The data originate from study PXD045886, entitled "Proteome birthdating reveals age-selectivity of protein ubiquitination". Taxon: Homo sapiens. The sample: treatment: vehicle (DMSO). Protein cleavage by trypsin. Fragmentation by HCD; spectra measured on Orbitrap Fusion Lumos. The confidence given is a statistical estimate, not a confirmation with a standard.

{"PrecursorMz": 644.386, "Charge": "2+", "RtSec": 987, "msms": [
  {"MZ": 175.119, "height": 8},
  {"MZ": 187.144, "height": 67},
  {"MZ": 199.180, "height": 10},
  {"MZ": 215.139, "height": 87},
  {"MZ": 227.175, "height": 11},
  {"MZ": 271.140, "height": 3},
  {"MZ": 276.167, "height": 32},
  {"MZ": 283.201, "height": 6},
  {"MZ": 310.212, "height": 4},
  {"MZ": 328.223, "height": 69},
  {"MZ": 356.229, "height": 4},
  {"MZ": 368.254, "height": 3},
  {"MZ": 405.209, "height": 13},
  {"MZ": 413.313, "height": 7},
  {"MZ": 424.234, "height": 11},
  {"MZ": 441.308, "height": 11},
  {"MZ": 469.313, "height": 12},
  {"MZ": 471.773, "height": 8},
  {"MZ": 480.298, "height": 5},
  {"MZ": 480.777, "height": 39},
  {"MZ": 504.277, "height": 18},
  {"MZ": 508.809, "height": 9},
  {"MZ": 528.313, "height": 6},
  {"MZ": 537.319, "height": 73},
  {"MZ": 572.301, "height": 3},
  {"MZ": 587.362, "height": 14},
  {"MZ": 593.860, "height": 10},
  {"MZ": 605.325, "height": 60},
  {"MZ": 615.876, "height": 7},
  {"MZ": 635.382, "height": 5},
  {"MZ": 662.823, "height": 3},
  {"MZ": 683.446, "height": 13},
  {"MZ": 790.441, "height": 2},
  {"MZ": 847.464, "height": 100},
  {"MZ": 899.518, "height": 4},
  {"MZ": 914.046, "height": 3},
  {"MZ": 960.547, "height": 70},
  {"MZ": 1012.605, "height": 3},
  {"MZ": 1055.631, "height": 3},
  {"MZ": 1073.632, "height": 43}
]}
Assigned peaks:
y1 +R: 175.119
y2 +T: 276.167
y3 +E: 405.209
y4 +V: 504.277
y5 +T: 605.325
y6 +K(gg): 847.464
y6^2+: 424.234
y7 +I: 960.547
y7^2+: 480.777
y8 +L: 1073.632
y8^2+: 537.319
y9^2+ +L: 593.860
b2 +TL: 215.139
b3 +L: 328.223
b4 +I: 441.308
b5 +K(gg): 683.446
b8 +TVE: 1012.605
y7-18^2+: 471.773
y8-18^2+: 528.313
b3-18: 310.212
a2: 187.144
a4: 413.313
p-18^2+: 635.382
internal-LL-28: 199.180
internal-LL: 227.175
internal-IK(gg): 356.229
internal-LIK(gg): 469.313
internal-K(gg)TVE: 572.301
Candidate: TLLIK(gg)TVETR - 0.99
Formula: C56H102N16O18
Theoretical neutral mass: 1286.7558 Da
Matched intensity: 93%
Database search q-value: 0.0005
From protein: Vimentin (VIM, P08670)
Protein positions: 441-450
Protein's organism: Homo sapiens
Measured neutral mass: 1286.757 Da
Residues the ladder does not order: none